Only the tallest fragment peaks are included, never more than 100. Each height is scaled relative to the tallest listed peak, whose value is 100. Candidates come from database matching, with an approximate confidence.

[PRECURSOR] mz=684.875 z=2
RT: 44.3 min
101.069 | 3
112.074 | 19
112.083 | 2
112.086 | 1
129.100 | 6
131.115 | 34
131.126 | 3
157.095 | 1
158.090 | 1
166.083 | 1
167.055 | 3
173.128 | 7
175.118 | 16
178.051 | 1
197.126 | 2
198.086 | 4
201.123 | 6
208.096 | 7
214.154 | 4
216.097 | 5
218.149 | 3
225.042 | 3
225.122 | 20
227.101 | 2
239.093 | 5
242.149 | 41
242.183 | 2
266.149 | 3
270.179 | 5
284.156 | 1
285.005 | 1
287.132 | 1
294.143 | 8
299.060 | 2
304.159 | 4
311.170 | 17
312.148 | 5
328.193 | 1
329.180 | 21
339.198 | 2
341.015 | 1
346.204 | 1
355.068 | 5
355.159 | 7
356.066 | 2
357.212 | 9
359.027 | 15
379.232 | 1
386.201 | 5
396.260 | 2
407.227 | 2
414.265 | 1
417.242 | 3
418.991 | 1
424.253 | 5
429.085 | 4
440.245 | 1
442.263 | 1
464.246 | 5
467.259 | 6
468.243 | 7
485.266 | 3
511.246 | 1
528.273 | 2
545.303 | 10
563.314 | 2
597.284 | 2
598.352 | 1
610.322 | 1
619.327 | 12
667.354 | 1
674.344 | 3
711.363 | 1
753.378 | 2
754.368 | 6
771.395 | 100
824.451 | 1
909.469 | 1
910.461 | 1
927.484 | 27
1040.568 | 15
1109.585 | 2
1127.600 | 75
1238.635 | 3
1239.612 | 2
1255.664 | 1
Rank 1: IQSLK[Formyl]PEQIER
Reliability: 0.90
Also possible: none
Modified residues: formylation on K5
Calculated monoisotopic mass: 1367.7409 Da
Matched intensity: 75%
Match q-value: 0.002
Measured neutral mass: 1367.735 Da
Residues whose order the peaks leave open: none
Peak identities: 101.07 = imm. Q, 112.09 = imm. R-NH3, 158.09 = y1-NH3, 173.13 = internal SL-CO, 175.12 = y1, 198.09 = internal QS-H2O, 201.12 = internal SL, 214.15 = a2, 216.10 = internal QS, 225.12 = b2-NH3, 227.10 = internal PE, 242.15 = b2, 242.18 = internal LK[Formyl]-CO, 270.18 = internal LK[Formyl], 287.13 = y2-NH3, 304.16 = y2, 311.17 = b3-H2O, 329.18 = b3, 339.20 = b6-H2O++, 355.16 = internal PEQ, 357.21 = internal SLK[Formyl], 386.20 = y6++, 414.27 = a4, 417.24 = y3, 424.25 = b4-H2O, 442.26 = b4, 464.25 = y7++, 468.24 = b8-NH3++, 485.27 = internal QSLK[Formyl], 511.25 = internal K[Formyl]PEQ, 528.27 = y4-NH3, 545.30 = y4, 597.28 = internal PEQIE, 598.35 = b5, 619.33 = y10-H2O++, 674.34 = y5, 753.38 = y6-H2O, 754.37 = y6-NH3, 771.40 = y6, 824.45 = b7, 909.47 = y7-H2O, 910.46 = y7-NH3, 927.48 = y7, 1040.57 = y8, 1109.59 = y9-H2O, 1127.60 = y9, 1238.64 = y10-NH3, 1255.66 = y10

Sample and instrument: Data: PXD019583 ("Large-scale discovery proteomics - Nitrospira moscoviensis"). The sample material stems from Nitrospira moscoviensis. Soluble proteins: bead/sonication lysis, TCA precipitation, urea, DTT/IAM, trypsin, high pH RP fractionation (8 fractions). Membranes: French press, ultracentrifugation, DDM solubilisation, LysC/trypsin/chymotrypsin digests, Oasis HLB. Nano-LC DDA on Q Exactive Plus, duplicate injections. The sample: run type: fraction series; strain: M-1; genome: NZ_CP011801.1; material: cells; medium: NOB mineral salts medium with nitrite; setting: membrane bioreactor, steady state; extract: soluble protein fraction, high pH reversed-phase fractionated; fraction: high pH fraction 3. Proteins were proteolysed with trypsin.